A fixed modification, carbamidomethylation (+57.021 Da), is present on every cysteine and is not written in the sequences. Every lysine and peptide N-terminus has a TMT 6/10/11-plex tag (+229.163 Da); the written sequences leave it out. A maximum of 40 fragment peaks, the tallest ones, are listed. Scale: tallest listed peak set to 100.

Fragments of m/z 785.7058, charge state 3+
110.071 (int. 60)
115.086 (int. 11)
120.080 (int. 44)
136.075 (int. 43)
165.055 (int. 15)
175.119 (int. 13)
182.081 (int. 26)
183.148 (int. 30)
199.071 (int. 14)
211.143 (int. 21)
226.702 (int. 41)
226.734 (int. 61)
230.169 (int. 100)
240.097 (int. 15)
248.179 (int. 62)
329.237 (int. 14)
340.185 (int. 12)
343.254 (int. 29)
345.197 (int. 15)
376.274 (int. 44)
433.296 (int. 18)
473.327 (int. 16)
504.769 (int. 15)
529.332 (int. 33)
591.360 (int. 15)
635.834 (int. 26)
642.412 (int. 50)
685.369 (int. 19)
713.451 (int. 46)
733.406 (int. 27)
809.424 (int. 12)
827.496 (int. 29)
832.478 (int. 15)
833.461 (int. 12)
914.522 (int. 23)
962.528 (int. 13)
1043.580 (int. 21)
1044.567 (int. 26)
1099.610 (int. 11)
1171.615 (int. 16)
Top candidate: LWLANSEQPIESNCNTSY, 0.99
Calculated monoisotopic mass: 2354.1052 Da | Precursor error: -4.1 ppm | Intensity explained: 41% | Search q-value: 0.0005 | Neutral mass: 2354.096 Da | Specificity: one end was not made by the enzyme
Matched peaks:
- y1, 182.081
- b1, 343.254
- b2, 529.332
- b3, 642.412
- b4, 713.451
- b5, 827.496
- b6, 914.522
- b7, 1043.580
- b8, 1171.615
- int PIE, 340.185
- immonium Y, 136.075
- whole tag, 230.169
- b7 13C, 1044.567

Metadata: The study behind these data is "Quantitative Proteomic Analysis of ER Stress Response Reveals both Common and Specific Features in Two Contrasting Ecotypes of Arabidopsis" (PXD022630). In terms of species, the sample is from Arabidopsis thaliana. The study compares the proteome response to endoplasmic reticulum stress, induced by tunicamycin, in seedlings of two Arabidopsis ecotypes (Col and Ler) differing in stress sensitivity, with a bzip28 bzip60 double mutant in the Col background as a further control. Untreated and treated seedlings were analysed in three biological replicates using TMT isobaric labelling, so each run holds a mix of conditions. Conditions of this sample: material: whole seedlings. The protein sample was treated with trypsin for digestion. Run on Q Exactive, fragmented with HCD.